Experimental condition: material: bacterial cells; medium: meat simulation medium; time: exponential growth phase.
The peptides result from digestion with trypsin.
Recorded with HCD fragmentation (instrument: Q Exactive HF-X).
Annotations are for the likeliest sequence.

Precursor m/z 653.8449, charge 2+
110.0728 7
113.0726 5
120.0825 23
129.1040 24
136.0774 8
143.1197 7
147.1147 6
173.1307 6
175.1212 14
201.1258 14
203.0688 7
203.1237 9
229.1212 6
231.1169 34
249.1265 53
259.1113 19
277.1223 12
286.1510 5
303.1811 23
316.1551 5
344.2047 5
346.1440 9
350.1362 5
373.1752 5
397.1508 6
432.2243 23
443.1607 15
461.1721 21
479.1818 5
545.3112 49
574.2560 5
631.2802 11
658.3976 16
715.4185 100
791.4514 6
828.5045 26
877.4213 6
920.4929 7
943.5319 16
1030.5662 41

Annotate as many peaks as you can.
{"y1+ +R": 175.1212, "y2+ +Q": 303.1811, "y3+ +E": 432.2243, "y4+ +I": 545.3112, "y5+ +I": 658.3976, "y6+ +G": 715.4185, "y7+ +L": 828.5045, "y8+ +D": 943.5319, "y9+ +S": 1030.5662, "b2+ +EF": 277.1223, "b4+ +SD": 479.1818, "y2-NH3+": 286.1510, "b2-H2O+": 259.1113, "b3-H2O+": 346.1440, "b4-H2O+": 461.1721, "b5-H2O+": 574.2560, "b6-H2O+": 631.2802, "a2+": 249.1265, "int(DL-CO)": 201.1258, "int(SD)": 203.0688, "int(DL)": 229.1212, "int(SDL)": 316.1551, "int(FSD)": 350.1362, "int(SDLG)": 373.1752, "imm. F": 120.0825}

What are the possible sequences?
EFSDLGIIEQR (almost certain)

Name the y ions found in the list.
y1, y2, y3, y4, y5, y6, y7, y8 and y9.

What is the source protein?
Transcriptional repressor (KII88_00395, A0AB35FWE0, Leuconostoc gelidum), residues 74 to 84 (shared; other genes: 2).